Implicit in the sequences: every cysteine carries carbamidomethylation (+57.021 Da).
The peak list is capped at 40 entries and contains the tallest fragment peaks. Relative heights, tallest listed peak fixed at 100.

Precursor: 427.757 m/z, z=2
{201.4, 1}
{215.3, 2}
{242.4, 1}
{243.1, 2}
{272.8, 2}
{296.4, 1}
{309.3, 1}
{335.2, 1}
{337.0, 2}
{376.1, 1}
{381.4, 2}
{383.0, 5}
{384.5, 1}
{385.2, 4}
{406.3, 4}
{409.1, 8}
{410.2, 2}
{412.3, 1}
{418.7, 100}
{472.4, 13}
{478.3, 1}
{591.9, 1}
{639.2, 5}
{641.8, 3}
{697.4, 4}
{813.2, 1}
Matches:
* LTAVSVHK [0.70]
Explained peaks: [(385.2, "b4"), (418.7, "precursor-H2O++"), (472.4, "b5")]

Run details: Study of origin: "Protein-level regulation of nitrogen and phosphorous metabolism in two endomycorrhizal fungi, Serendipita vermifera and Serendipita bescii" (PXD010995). The sample under study is from Serendipita vermifera MAFF 305830. The sample: method: 2D LC-MS/MS, LTQ Orbitrap. Peptides were generated by digestion with trypsin. Low-resolution MS/MS; allow 0.5 m/z on fragment masses.